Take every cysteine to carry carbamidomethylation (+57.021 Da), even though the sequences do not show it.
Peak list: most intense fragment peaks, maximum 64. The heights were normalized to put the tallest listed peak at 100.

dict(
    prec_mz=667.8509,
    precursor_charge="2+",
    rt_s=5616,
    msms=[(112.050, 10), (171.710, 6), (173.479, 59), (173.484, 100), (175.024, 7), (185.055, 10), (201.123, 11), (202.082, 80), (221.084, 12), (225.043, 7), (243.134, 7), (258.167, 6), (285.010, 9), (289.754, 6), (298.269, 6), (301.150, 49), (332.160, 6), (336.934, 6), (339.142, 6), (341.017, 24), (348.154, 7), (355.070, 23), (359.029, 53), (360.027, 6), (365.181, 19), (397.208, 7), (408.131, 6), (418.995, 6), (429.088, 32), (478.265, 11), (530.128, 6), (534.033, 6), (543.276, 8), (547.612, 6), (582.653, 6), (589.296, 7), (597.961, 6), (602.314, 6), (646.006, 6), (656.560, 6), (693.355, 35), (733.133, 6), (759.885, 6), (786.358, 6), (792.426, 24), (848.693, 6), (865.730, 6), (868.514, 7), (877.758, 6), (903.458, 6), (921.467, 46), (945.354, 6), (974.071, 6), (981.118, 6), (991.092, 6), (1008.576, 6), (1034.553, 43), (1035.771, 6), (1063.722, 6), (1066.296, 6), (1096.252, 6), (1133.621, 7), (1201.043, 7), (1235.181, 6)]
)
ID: SNVLEVSQLW[Dioxidation]K, probable
Molecular formula: C59H95N15O20 | Bond coverage: 7 of 10 | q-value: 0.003 | Organism: Chlamydomonas reinhardtii | Observed mass: 1333.687 Da
Interpreted peaks:
365.181,y2
478.265,y3
693.355,y5
792.426,y6
921.467,y7
1034.553,y8
1133.621,y9
202.082,b2
301.150,b3
543.276,b5
348.154,y2-NH3
589.296,y4-NH3
903.458,y7-H2O
185.055,b2-NH3
397.208,b4-NH3

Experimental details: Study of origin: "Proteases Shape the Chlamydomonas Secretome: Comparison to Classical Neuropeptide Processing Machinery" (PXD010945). The specimen is from Chlamydomonas reinhardtii. Experimental condition: material: soluble secretome of mating gametes; extract: SDS-PAGE gel slice, tryptic digest. Peptides were produced with trypsin as the protease. Acquisition details: instrument Orbitrap Fusion, fragmentation HCD.